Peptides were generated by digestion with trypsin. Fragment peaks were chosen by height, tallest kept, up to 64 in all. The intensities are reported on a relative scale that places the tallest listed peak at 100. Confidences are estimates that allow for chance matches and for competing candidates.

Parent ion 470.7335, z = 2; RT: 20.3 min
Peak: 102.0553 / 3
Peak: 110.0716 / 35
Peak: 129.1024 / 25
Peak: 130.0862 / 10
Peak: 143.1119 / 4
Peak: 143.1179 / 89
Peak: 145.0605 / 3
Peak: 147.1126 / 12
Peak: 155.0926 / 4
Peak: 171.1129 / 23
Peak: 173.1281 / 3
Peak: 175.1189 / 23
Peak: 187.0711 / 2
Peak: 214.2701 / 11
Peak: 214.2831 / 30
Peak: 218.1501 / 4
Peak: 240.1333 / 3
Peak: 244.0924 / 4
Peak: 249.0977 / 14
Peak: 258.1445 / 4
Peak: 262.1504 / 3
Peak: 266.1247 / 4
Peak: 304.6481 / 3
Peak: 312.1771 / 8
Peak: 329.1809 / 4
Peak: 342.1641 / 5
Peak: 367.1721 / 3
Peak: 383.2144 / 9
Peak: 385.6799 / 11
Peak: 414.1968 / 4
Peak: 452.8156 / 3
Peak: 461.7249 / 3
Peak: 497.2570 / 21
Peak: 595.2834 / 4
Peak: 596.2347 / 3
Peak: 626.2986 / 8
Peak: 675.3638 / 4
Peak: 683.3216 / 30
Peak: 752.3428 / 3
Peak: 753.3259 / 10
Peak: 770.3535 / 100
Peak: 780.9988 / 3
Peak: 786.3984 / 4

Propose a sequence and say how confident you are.
1. GLSGENAHR [confident, 99%]

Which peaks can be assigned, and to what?
102.06 -> imm E | 110.07 -> imm H | 143.12 -> a2 | 145.06 -> internal SG | 171.11 -> b2 | 175.12 -> y1 | 187.07 -> internal GE | 240.13 -> b3-H2O | 244.09 -> internal EN | 258.14 -> b3 | 304.65 -> y5-H2O 2+ | 312.18 -> y2 | 342.16 -> y6 2+ | 383.21 -> y3 | 385.68 -> y7 2+ | 461.72 -> precursor-H2O 2+ | 497.26 -> y4 | 626.30 -> y5 | 683.32 -> y6 | 752.34 -> y7-H2O | 753.33 -> y7-NH3 | 770.35 -> y7

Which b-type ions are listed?
b2 and b3.

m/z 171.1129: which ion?
m/z: 171.1129 | Ion: b2 | Description: the first 2 residues (GL), charge 1+